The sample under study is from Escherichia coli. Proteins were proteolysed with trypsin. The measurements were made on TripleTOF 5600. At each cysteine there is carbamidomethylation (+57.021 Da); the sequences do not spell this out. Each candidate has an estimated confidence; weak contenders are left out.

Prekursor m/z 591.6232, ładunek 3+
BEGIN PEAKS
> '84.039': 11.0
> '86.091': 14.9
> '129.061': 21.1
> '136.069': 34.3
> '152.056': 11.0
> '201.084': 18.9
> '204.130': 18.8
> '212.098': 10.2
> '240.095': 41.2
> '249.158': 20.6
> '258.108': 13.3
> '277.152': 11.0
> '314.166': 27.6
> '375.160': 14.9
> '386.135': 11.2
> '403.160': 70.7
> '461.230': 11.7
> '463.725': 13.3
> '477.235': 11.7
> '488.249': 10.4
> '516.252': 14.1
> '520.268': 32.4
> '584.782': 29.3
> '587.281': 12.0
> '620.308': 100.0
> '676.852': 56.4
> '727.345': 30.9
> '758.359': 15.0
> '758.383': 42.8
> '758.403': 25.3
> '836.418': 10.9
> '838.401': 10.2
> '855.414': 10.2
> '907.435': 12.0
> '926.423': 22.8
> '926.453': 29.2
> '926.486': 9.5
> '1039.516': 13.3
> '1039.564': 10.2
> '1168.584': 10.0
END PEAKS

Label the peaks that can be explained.
y6 = 727.35, y7 +Q = 855.41, y8 +A = 926.45, y8²⁺ = 463.73, y9 +L = 1039.52, y9²⁺ = 520.27, y10 +E = 1168.58, y10²⁺ = 584.78, y11²⁺ +A = 620.31, y12²⁺ +L = 676.85, y13²⁺ +Y = 758.38, b2 +EQ = 258.11, b2-H2O = 240.10, b3-H2O = 403.16, b4-H2O = 516.25, b5-H2O = 587.28, internal YLAE = 477.24

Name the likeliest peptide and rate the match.
1. EQYLAELAQHEQEGK: 0.99

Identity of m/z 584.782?
The peak at m/z 584.782 is the ion y10²⁺, which here means the last 10 residues (ELAQHEQEGK), charge 2+.